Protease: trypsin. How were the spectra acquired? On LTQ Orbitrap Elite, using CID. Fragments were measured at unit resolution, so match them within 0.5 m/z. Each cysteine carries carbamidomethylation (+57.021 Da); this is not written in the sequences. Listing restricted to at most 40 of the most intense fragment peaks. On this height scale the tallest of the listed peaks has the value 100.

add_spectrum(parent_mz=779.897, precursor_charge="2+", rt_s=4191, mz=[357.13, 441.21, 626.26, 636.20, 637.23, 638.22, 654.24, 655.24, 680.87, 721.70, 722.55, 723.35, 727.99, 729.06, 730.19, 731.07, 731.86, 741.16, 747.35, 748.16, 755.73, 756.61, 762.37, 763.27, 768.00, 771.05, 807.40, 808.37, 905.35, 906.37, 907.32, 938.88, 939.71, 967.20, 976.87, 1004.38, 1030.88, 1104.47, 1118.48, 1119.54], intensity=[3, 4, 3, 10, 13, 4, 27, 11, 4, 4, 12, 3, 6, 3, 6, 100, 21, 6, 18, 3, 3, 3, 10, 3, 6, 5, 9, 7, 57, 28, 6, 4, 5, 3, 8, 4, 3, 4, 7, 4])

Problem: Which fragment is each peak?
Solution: 357.13 is y3 +PIK | 905.35 is y8 | 1004.38 is y9 +V | 1118.48 is y10 +N | 441.21 is b4 | 654.24 is b6 +NV | 807.40 is y8-H3PO4 | 636.20 is b6-H2O | 1104.47 is b11-H3PO4 | 626.26 is a6 | 637.23 is y5 or b6-NH3 | 731.07 is p-H3PO4++ | 655.24 is b6 isotope | 1119.54 is y10 isotope

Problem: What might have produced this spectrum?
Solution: TPLENVPGNLS(+79.97)PIK
Assignment confidence: 99%

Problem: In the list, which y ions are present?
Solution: y3, y8, y9 and y10.